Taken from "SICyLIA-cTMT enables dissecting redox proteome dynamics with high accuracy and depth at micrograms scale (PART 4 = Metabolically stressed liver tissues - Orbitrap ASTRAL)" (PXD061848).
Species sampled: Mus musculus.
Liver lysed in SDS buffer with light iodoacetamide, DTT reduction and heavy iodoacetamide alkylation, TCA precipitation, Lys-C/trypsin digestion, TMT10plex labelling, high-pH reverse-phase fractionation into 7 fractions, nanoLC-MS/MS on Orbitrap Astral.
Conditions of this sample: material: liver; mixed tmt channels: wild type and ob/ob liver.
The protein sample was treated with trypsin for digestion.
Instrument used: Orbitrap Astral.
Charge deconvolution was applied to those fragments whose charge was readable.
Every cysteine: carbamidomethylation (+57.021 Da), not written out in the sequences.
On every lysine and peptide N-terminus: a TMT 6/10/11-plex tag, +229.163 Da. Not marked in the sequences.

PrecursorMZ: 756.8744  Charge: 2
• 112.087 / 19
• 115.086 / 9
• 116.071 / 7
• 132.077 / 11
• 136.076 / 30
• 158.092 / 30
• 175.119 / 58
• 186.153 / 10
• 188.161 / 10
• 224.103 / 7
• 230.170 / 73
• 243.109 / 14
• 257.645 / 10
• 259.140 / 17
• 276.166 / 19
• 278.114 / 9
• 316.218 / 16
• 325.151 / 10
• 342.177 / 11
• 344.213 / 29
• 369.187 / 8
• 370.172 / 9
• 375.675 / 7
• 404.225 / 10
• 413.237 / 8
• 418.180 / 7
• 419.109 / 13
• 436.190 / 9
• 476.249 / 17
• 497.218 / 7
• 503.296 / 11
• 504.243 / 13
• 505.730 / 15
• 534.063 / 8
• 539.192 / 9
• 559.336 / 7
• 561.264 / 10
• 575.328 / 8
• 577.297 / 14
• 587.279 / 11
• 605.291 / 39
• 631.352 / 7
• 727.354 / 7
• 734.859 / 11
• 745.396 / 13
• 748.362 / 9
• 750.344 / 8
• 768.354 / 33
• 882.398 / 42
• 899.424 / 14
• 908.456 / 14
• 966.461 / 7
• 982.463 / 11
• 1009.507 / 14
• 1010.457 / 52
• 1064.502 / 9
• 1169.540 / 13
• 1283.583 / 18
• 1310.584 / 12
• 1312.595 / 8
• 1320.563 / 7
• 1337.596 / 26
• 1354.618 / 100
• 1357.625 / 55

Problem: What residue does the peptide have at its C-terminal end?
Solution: R (arginine).

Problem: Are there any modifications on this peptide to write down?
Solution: Nope.

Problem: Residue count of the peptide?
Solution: Residues: 10.

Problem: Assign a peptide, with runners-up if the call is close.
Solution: NCTYNQVQTR
Match probability: 99%

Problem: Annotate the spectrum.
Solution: {"112.087": "imm(R-17)", "136.076": "imm(Y)", "158.092": "y1-17", "175.119": "y1", "230.170": "tag ion", "243.109": "internal-NQ", "259.140": "y2-17", "276.166": "y2", "278.114": "internal-YN", "316.218": "a1", "342.177": "internal-NQV", "344.213": "b1", "404.225": "y3", "476.249": "a2", "503.296": "y4", "504.243": "b2", "539.192": "internal-CTYN", "577.297": "a3", "587.279": "b3-18", "605.291": "b3", "631.352": "y5", "745.396": "y6", "748.362": "parent-17^2+", "750.344": "b4-18", "768.354": "b4", "882.398": "b5", "908.456": "y7", "982.463": "a6", "1009.507": "y8", "1010.457": "b6", "1169.540": "y9"}

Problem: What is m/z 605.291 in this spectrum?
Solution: The signal at m/z 605.291 is annotated b3: the first 3 residues (NCT), charge 1+.

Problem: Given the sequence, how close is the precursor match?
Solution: Using the theoretical m/z of 756.8750, one obtains an error of -0.7 ppm.

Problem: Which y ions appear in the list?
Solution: y1, y2, y3, y4, y5, y6, y7, y8 and y9.

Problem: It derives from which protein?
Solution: Transcription elongation factor A protein 3 (Tcea3, P23881), residues 316 to 325.